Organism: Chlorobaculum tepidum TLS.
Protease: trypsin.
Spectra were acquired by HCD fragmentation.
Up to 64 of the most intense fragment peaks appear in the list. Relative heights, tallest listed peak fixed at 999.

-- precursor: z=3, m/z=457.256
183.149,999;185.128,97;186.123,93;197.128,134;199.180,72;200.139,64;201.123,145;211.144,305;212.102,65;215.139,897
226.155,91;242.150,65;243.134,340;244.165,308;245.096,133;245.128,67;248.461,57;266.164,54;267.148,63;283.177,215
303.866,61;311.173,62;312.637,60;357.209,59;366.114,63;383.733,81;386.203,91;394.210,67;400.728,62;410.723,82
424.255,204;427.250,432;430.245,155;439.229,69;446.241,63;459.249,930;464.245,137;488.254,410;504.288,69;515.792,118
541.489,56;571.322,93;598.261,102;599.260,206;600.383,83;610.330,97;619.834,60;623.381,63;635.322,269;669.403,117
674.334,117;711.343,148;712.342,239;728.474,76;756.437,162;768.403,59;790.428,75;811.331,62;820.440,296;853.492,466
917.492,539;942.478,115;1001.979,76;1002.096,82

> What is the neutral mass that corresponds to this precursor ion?
M = (m/z − 1.00728) × 3 = 1368.746 Da.

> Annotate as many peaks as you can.
a2 = 215.139, y2-H2O = 226.155, b2 = 243.134, y2 = 244.165, int(PGK) = 283.177, y7²⁺ = 410.723, y4-CH4SO = 424.255, y8-CH4SO²⁺ = 427.250, int(PGKF) = 430.245, y8²⁺ = 459.249, y4 = 488.254, y9²⁺ = 515.792, y5-CH4SO = 571.322, y11-H2O²⁺ = 619.834, y5 = 635.322, int(PGKFPM(ox)) = 674.334, y7-CH4SO = 756.437, y7 = 820.440, y8-CH4SO = 853.492, y8 = 917.492

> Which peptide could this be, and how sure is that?
IEPLPGKFPM(ox)PK (prob. 0.99)

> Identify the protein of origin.
Sulfide dehydrogenase, flavoprotein subunit, putative (CT1025, Q8KDM1), residues 349 to 360.

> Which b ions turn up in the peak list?
b2.